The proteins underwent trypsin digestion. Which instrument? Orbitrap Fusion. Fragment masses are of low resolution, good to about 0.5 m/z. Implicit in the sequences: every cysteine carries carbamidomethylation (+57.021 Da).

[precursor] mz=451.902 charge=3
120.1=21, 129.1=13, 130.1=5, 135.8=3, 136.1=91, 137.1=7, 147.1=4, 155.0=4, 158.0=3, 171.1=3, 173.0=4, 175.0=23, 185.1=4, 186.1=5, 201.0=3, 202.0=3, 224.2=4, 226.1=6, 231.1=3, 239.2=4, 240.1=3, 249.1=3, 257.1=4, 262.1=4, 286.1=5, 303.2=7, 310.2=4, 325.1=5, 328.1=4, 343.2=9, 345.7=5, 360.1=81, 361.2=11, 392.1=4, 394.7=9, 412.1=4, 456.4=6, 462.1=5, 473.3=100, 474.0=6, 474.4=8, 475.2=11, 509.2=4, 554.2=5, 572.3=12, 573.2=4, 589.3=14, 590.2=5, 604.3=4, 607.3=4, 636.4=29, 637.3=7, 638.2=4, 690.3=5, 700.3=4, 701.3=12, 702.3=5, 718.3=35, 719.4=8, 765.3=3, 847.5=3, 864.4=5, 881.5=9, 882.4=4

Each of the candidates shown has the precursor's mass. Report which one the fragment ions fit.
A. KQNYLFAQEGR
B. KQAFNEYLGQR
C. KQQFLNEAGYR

The answer is KQAFNEYLGQR, option B.

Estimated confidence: secure
Peak identities: 120.1 -> immonium F, 129.1 -> b2 2+, 136.1 -> immonium Y, 175.0 -> y1, 257.1 -> b2, 303.2 -> y2, 328.1 -> b3, 343.2 -> y3-NH3, 360.1 -> y3, 361.2 -> y3 iso1, 473.3 -> y4, 475.2 -> b4, 572.3 -> b5-NH3, 573.2 -> b5-NH3 iso1, 589.3 -> b5, 636.4 -> y5, 637.3 -> y5 iso1, 701.3 -> b6-NH3, 702.3 -> b6-NH3 iso1, 718.3 -> b6, 719.4 -> b6 iso1, 765.3 -> y6, 881.5 -> b7, 882.4 -> b7 iso1